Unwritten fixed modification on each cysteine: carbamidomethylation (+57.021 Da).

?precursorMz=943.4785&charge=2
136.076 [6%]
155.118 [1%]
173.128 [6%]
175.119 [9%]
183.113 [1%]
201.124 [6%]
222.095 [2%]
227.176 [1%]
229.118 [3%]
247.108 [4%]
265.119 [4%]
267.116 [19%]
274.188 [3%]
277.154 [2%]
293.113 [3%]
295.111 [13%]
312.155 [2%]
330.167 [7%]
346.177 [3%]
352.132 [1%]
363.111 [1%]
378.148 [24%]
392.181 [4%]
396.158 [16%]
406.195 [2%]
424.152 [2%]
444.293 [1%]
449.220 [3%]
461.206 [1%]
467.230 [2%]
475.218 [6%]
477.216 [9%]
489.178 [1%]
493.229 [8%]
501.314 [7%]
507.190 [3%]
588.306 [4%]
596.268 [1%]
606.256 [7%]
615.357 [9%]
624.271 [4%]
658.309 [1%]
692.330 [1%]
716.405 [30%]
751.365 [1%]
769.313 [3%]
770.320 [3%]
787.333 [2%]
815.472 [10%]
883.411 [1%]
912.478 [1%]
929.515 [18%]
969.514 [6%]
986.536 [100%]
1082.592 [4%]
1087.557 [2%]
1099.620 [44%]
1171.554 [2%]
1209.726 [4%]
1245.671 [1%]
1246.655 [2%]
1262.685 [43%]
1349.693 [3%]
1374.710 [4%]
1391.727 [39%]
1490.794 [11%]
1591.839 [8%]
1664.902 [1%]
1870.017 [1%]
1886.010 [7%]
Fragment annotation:
175.12,y1
274.19,y2
444.29,y4
501.31,y5
615.36,y6
716.41,y7
815.47,y8
929.52,y9
986.54,y10
1099.62,y11
1262.69,y12
1391.73,y13
1490.79,y14
1591.84,y15
295.11,b2
396.16,b3
624.27,b5
787.33,b6
969.51,y10-NH3
1082.59,y11-NH3
1374.71,y13-NH3
378.15,b3-H2O
477.22,b4-H2O
606.26,b5-H2O
267.12,a2
173.13,internal TV-CO
183.11,internal TV-H2O
201.12,internal TV
229.12,internal VE
247.11,internal YT-H2O
265.12,internal YT
277.15,internal YL
293.11,internal EY
312.16,internal TVE-H2O
330.17,internal TVE
392.18,internal VEY
406.20,internal EYL
493.23,internal YTVE
136.08,immonium Y
Proposed peptide: MYTVEYLGNVTNGGLVR
Reliability: 99%
Mods: none
Theoretical neutral mass: 1884.9404 Da
Intensity explained: 88%
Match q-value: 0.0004
Protein match: Bleomycin hydrolase (NEMVEDRAFT_v1g86594, A7RM23)
Location: 284-300
Observed mass: 1884.942 Da

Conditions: Sample source (organism): Nematostella vectensis. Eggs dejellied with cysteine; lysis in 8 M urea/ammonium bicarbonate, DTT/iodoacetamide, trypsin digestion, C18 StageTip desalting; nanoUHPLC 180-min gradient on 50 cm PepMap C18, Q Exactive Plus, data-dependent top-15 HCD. Protease for the digest: trypsin. Multiply charged fragments may be listed at their singly charged m/z, since the data were charge-deconvoluted.